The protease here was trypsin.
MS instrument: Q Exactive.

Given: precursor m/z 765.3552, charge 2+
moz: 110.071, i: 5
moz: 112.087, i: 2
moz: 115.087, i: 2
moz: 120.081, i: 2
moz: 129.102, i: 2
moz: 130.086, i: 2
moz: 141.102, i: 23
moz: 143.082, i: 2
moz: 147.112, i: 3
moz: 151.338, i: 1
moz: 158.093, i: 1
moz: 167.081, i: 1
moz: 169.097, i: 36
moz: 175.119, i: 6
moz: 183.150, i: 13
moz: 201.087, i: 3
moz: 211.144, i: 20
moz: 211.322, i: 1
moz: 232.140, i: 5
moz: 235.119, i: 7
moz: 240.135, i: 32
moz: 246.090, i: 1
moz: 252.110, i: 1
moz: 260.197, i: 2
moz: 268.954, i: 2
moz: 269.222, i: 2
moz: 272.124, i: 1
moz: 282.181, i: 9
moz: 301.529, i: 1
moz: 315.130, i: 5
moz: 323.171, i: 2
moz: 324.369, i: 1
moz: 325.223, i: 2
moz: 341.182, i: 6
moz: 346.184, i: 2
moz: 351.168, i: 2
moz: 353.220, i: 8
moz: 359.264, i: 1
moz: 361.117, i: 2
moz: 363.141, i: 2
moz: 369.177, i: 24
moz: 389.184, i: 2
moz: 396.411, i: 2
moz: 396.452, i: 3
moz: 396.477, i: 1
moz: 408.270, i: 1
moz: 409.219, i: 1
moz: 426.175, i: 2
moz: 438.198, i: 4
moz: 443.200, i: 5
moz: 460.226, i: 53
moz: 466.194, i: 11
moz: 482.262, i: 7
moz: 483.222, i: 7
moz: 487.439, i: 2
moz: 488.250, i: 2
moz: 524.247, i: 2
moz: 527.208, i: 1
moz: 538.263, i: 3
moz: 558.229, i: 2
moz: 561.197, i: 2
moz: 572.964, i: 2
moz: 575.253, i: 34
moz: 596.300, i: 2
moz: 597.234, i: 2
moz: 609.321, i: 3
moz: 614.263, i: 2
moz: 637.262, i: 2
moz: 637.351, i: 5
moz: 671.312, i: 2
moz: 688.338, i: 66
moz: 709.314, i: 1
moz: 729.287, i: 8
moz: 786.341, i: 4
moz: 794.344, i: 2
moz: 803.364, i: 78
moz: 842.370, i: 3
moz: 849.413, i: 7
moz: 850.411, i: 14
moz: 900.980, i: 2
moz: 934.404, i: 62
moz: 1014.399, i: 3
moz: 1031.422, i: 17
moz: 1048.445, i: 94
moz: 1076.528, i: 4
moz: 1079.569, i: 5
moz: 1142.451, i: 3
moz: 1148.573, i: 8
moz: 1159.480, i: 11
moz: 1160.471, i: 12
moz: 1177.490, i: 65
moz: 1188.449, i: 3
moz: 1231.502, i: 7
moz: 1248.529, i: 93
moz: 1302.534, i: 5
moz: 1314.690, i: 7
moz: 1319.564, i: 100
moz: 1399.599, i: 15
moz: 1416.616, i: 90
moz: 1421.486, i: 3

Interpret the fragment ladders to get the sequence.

In neutral form, the 2+ precursor at m/z 765.3552 has a mass of 1528.696 Da.

y ladder, starting at 19.018 for water plus a proton, read from the C-terminus:
y1 175.119: +156.101 = R
y2 232.140: +57.021 = G
y3 346.184: +114.044 = N
y4 460.226: +114.042 = N
y5 575.253: +115.027 = D
y6 688.338: +113.085 = L/I
y7 803.364: +115.026 = D
y8 934.404: +131.040 = M
y9 1048.445: +114.041 = N
y10 1177.490: +129.045 = E
y11 1248.529: +71.039 = A
y12 1319.564: +71.035 = A
y13 1416.616: +97.052 = P
Gap from the last y ion to MH+: 113.09 = L/I

b-ion ladder, read starting at the N-terminus, from a single proton (1.007):
b2 211.144: +210.137 = a gap that could be L/I + P
b3 282.181: +71.037 = A
b4 353.220: +71.039 = A
b5 482.262: +129.042 = E
b6 596.300: +114.038 = N
b8 842.370: +246.070 = a gap that could be D + M

Sequence matched: IPAAENMDIDNNGR (theoretical mass 1528.694 Da). Caveat: nothing in these steps tells L from I.

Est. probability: 99%
Fragment annotation:
- y(12), 1319.564
- y(9), 1048.445
- y(11), 1248.529
- y(13), 1416.616
- y(7), 803.364
- y(6), 688.338
- y(10), 1177.490
- y(8), 934.404
- y(4), 460.226
- PA internal, 169.097
- y(5), 575.253
- PAA internal, 240.135
- PAAE internal, 369.177
- PA-CO internal, 141.102
- b(2), 211.144
- y(9)-NH3, 1031.422
- y(13)-NH3, 1399.599
- a(2), 183.150
- y(10)-NH3, 1160.471
- y(10)-H2O, 1159.480
- b(3), 282.181
- b(4), 353.220
- y(11)-NH3, 1231.502
- PAAEN internal, 483.222
- b(5), 482.262
- y(1), 175.119
- AEN internal, 315.130
- y(12)-NH3, 1302.534
- y(2), 232.140
- y(4)-NH3, 443.200
- y(7)-NH3, 786.341
- b(8), 842.370
- AE internal, 201.087
- y(5)-NH3, 558.229
- a(4), 325.223
- PAAENM internal, 614.263
- b(6), 596.300
- NMD internal, 361.117
- y(6)-NH3, 671.312
- y(3), 346.184
- AA-CO internal, 115.087
- AA internal, 143.082
- imm. R-NH3, 112.087
- y(1)-NH3, 158.093
- NM internal, 246.090
- AAE internal, 272.124